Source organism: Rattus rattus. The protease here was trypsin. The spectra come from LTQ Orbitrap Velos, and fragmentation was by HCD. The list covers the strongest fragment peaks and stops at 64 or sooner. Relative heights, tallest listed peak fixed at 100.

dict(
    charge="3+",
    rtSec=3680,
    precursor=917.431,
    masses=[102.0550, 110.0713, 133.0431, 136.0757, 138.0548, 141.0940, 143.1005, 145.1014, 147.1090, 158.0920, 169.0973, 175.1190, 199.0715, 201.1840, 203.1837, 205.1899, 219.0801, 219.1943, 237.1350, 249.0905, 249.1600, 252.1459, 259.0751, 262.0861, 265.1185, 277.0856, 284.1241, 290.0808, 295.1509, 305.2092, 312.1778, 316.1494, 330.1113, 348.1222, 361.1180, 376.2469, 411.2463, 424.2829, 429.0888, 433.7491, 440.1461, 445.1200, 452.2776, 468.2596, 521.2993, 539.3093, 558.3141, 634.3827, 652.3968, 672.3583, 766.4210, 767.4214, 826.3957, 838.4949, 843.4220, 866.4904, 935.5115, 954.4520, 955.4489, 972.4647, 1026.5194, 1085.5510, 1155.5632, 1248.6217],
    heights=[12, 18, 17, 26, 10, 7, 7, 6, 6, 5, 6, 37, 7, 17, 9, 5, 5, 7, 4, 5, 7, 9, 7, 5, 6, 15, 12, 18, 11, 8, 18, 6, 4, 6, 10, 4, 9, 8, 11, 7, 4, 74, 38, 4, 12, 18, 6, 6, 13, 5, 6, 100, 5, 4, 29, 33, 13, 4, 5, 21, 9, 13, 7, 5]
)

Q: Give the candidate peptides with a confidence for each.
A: (itraq8)-FSLDVC(cam)EAM(ox)EYLEGNNFVHR
Confidence: 0.99

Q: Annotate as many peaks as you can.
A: b4 767.4214 | b1 452.2776 | y1 175.1190 | b5 866.4904 | y7 843.4220 | imm(Y) 136.0757 | y8 972.4647 | b2 539.3093 | imm(H) 110.0713 | int C(cam)E 290.0808 | y2 312.1778 | imm(C(cam)) 133.0431 | int M(ox)E 277.0856 | b3 652.3968 | y9 1085.5510 | imm(E) 102.0550 | b2-H2O 521.2993 | y2-NH3 295.1509 | int C(cam)EA 361.1180 | y3 411.2463 | b6 1026.5194 | intact tag 305.2092 | a1 424.2829 | int M(ox)E-H2O 259.0751 | b7 1155.5632 | b3-H2O 634.3827 | y4 558.3141 | int SLD 316.1494 | int EAM(ox) 348.1222 | int AM(ox) 219.0801 | y7-NH3 826.3957 | int M(ox)E-CO 249.0905 | y1-NH3 158.0920 | int C(cam)E-CO 262.0861 | y10 1248.6217 | y8-H2O iso1 955.4489 | y5 672.3583 | int VH 237.1350 | int EAM(ox)-H2O 330.1113 | y8-H2O 954.4520 | int M(ox)EY 440.1461 | a5 838.4949

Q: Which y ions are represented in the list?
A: y1, y2, y3, y4, y5, y7, y8, y9 and y10.

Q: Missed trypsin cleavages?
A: Zero missed sites.

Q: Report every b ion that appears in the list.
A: b1, b2, b3, b4, b5, b6 and b7.